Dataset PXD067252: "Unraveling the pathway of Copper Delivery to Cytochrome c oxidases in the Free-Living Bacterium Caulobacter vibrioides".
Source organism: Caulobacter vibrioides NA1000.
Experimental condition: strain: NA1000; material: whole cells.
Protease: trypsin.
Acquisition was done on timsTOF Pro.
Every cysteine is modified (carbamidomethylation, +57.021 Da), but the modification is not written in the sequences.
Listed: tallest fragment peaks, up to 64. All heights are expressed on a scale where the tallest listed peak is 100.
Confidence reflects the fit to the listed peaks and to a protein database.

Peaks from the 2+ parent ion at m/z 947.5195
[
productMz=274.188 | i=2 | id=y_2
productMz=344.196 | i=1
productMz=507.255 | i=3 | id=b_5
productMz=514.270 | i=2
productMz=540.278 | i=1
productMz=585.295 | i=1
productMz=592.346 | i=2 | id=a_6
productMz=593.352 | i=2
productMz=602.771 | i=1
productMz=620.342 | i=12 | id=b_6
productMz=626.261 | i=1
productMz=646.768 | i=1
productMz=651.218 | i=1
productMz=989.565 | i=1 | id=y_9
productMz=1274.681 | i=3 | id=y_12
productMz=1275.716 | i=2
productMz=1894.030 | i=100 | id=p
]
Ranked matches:
- YKGASLPSTESLATTLVR - 60%